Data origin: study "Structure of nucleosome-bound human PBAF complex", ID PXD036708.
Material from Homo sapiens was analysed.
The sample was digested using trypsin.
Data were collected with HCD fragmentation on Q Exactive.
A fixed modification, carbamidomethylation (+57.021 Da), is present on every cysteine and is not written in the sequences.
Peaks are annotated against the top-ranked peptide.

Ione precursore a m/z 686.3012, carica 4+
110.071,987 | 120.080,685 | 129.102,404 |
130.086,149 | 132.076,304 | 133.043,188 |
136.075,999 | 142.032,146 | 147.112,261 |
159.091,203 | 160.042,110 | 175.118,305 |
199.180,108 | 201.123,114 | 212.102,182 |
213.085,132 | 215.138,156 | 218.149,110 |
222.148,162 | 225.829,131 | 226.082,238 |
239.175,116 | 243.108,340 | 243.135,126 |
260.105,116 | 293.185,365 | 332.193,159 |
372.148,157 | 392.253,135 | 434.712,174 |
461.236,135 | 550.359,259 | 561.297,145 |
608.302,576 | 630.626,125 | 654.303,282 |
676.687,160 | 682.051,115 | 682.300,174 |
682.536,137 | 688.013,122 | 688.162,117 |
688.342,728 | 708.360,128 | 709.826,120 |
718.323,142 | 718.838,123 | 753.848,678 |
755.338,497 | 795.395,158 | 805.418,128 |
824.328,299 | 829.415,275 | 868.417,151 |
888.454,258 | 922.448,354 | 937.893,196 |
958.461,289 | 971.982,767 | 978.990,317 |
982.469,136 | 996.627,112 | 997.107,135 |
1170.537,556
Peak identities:
m/z 147.112: y1+ +K
m/z 218.149: y2+ +A
m/z 332.193: y3+ +N
m/z 461.236: y4+ +E
m/z 608.302: y5+ +F
m/z 755.338: y6+ +M[+15.9949]
m/z 868.417: y7+ +L
m/z 434.712: y7++
m/z 982.469: y8+ +N
m/z 243.108: b2+ +NQ
m/z 372.148: b3+ +E
m/z 824.328: b13++
m/z 937.893: b15++ +LN
m/z 129.102: y1-H2O+
m/z 130.086: y1-NH3+
m/z 201.123: y2-NH3+
m/z 226.082: b2-NH3+
m/z 682.051: parent-NH3++++
m/z 110.071: imm H
m/z 120.080: imm F
m/z 133.043: imm C(cam)
m/z 136.075: imm Y
m/z 682.300: parent-NH3++++ M+1
Leading candidate: NQEYETLDHLECDLNLM[+15.9949]FENAK
Confidence: 99%
Mods: oxidation on M17
Precursor error: -7.0 ppm
Explained intensity: 43%
Cleavages seen: 11 of 21
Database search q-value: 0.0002
Taxon: Homo sapiens
Neutral mass: 2741.176 Da